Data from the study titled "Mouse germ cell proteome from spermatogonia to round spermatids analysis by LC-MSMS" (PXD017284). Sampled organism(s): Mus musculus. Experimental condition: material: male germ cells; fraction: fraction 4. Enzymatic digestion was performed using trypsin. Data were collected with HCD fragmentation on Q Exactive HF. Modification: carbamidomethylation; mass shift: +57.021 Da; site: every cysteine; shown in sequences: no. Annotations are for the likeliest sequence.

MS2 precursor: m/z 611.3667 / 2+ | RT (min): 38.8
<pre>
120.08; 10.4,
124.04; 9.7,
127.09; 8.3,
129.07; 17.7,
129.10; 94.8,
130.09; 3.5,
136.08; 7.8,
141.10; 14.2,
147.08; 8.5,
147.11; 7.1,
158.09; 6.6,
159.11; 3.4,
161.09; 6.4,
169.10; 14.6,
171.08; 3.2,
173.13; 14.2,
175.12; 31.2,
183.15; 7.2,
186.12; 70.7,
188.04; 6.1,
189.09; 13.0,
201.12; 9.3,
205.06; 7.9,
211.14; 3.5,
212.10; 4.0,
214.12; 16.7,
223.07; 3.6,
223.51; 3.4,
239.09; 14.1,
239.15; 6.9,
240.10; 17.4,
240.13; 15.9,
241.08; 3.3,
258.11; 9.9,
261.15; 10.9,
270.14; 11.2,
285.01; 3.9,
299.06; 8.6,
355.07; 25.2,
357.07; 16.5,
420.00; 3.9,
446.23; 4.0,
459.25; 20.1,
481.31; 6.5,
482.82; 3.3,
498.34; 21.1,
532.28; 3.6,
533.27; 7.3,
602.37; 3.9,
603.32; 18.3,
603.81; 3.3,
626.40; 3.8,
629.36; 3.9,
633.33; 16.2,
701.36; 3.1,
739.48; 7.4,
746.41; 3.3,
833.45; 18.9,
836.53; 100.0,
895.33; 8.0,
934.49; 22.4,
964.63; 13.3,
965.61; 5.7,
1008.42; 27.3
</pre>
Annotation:
158.09 → y1-NH3
175.12 → y1
240.10 → b2-H2O
241.08 → b2-NH3
258.11 → b2
459.25 → b8-NH3(2+)
481.31 → y4-NH3
482.82 → y8(2+)
498.34 → y4
602.37 → precursor-H2O(2+)
626.40 → y5
739.48 → y6
836.53 → y7
964.63 → y8
Match: EQKPLQPLLR, 99%
Modified residues: none
Calculated monoisotopic mass: 1220.7241 Da
Mass error: -4.3 ppm
Share of listed intensity explained: 28%
Cleavages seen: 6 of 9
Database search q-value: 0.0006
From protein: Tensin-3 (Tns3, Q5SSZ5)
Residues: 559-568
Protein's organism: Mus musculus